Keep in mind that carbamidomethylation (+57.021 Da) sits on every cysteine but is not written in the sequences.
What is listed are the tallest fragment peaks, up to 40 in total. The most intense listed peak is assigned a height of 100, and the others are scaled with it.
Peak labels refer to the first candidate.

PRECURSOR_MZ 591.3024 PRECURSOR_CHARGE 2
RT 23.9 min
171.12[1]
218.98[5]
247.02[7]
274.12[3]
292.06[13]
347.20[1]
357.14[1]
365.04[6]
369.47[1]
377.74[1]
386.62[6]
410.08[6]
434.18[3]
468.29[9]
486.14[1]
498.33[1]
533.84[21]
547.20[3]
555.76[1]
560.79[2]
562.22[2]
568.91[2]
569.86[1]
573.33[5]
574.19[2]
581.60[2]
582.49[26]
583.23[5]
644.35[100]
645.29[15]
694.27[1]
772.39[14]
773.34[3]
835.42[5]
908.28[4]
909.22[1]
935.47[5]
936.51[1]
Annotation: y3 +ATR = 347.20 | y4 +S = 434.18 | y5 +L = 547.20 | y5^2 = 274.12 | y6 +P = 644.35 | y7 +K = 772.39 | y7^2 = 386.62 | y8 +Y = 935.47 | y8^2 = 468.29 | y9^2 +M = 533.84 | b2 +DM = 247.02 | b3 +Y = 410.08 | b7 = 835.42 | a2 = 218.98 | prec-18^2 = 582.49 | y6 isotope = 645.29 | y7 isotope = 773.34 | y8 isotope = 936.51
Suggested sequence: DMYKPLSATR
Probability: 0.99
Modified residues: none | Monoisotopic mass: 1180.5910 Da | Share of listed intensity explained: 81% | Bonds covered: 7 of 9 | Stretches of unproven order: A8-R10

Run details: The sample: run type: standard; material: synthetic tryptic peptide pool. Run on Orbitrap Fusion ETD, fragmented with CID. Fragment tolerance: 0.5 m/z. Sample: chemically synthesised peptides.